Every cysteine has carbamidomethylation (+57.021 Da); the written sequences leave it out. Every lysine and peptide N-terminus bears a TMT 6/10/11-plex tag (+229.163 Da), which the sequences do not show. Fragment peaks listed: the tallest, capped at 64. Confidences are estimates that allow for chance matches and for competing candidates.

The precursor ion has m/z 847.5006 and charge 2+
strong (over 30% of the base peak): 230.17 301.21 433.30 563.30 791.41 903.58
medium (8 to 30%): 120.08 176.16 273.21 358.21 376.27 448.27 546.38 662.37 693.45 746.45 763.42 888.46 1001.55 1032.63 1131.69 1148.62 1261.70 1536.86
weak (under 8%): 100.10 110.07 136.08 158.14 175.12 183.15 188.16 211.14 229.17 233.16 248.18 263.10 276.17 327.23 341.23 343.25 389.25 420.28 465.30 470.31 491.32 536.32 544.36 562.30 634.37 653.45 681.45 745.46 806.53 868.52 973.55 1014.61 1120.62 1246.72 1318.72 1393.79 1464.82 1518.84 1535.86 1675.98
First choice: AFDVEPIFIGK
Posterior probability: 0.99
Monoisotopic mass: 1692.9856 Da; Error: +0.6 ppm; Intensity explained: 84%; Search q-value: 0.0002; Source protein: Uncharacterized protein (NEMVEDRAFT_v1g248083, A7SYH4); Taxon: Nematostella vectensis; Observed mass: 1692.987 Da
Fragment ions: 120.08 -> F immonium | 183.15 -> PI-CO internal | 211.14 -> PI internal | 230.17 -> cleaved tag | 263.10 -> FD internal | 273.21 -> a1 | 301.21 -> b1 | 358.21 -> PIF internal | 376.27 -> y1 | 420.28 -> a2 | 433.30 -> y2 | 448.27 -> b2 | 546.38 -> y3 | 563.30 -> b3 | 634.37 -> a4 | 662.37 -> b4 | 693.45 -> y4 | 763.42 -> a5 | 791.41 -> b5 | 806.53 -> y5 | 888.46 -> b6 | 903.58 -> y6 | 973.55 -> a7 | 1001.55 -> b7 | 1014.61 -> y7-H2O | 1032.63 -> y7 | 1120.62 -> a8 | 1131.69 -> y8 | 1148.62 -> b8 | 1246.72 -> y9 | 1261.70 -> b9 | 1318.72 -> b10 | 1393.79 -> y10

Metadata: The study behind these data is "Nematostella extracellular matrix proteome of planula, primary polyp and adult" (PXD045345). Organism of origin: Nematostella vectensis. Recorded for this sample: material: decellularized mesoglea (extracellular matrix). Enzyme: trypsin. The data come from Q Exactive.